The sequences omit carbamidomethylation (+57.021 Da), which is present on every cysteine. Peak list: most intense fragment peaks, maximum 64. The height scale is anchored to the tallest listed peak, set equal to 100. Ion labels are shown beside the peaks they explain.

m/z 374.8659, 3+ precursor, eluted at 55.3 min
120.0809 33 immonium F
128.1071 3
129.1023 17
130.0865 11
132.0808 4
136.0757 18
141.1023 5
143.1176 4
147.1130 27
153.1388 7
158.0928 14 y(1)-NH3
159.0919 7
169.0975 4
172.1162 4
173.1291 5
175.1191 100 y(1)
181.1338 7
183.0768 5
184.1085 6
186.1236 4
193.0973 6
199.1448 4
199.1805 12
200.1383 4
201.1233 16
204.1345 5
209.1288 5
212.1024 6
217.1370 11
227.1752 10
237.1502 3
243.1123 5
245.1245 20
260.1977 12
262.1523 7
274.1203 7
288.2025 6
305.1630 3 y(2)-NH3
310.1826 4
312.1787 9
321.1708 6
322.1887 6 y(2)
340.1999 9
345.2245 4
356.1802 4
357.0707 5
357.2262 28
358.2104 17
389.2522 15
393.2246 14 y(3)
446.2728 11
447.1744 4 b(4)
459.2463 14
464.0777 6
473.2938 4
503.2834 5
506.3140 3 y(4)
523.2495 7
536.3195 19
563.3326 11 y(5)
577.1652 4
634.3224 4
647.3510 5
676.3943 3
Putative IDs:
  N[Deamidated]GHHLGIAFR, good, 95%
Modifications: deamidation on N1
Theoretical neutral mass: 1121.5730 Da
Share of listed intensity explained: 29%
Backbone bonds with an ion: 6 of 9
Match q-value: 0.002
Observed mass: 1121.576 Da
Order not shown by the fragments: N1-H4

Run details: Sample source (organism): Bombyx mori. Cleavage enzyme: trypsin. Peptides were fragmented with HCD and the spectra were recorded on Orbitrap Exploris 480.